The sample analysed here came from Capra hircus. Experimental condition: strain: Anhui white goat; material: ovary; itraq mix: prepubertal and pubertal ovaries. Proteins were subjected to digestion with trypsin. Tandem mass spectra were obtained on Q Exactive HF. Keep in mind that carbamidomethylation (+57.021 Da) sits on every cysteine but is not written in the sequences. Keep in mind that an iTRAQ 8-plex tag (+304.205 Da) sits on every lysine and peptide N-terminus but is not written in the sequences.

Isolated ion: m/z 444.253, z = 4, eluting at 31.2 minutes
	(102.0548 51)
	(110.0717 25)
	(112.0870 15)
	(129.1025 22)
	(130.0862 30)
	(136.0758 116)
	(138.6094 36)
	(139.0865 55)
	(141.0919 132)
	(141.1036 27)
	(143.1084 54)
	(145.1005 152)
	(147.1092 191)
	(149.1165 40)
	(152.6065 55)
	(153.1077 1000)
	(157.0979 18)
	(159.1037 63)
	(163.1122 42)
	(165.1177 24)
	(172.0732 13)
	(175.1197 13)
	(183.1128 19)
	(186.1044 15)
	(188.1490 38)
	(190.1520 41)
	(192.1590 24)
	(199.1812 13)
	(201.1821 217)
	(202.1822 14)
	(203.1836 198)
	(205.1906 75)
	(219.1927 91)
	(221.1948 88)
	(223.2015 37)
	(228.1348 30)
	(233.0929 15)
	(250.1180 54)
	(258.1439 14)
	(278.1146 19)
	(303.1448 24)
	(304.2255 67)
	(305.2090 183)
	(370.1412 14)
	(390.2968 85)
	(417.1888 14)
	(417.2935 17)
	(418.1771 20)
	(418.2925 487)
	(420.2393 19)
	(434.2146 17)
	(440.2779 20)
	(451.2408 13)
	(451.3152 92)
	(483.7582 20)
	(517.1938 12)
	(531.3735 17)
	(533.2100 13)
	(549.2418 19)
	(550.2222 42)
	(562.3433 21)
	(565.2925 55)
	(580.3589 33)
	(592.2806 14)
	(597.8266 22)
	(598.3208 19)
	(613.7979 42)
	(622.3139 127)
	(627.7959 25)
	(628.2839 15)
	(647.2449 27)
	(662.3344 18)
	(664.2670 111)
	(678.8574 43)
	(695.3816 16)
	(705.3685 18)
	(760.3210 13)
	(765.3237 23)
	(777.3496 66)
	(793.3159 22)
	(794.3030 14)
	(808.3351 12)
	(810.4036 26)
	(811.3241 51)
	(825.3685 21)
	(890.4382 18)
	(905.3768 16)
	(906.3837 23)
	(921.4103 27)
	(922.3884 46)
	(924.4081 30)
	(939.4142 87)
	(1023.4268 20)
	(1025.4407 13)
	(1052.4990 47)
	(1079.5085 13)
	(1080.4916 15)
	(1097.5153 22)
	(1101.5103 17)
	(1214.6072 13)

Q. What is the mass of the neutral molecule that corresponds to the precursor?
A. Computed: 1772.983 Da. Method: (m/z − 1.00728) × 4.

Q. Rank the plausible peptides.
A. IINYRDDEK
Match probability: 0.99
Other contenders: none in contention

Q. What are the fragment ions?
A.
- 451.32: y1
- 580.36: y2
- 695.38: y3
- 810.40: y4
- 483.76: y5++
- 565.29: y6++
- 622.31: y7++
- 678.86: y8++
- 418.29: b1
- 531.37: b2
- 597.83: b7++
- 662.33: b8++
- 562.34: y2-H2O
- 613.80: y7-NH3++
- 390.30: a1
- 434.21: internal NYR
- 549.24: internal NYRD
- 550.22: internal YRDD
- 102.05: imm. E
- 112.09: imm. R-NH3
- 136.08: imm. Y
- 305.21: intact tag

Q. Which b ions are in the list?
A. b1, b2, b7 and b8.

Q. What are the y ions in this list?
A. y1, y2, y3, y4, y5, y6, y7 and y8.

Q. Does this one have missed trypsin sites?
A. 1, after R5.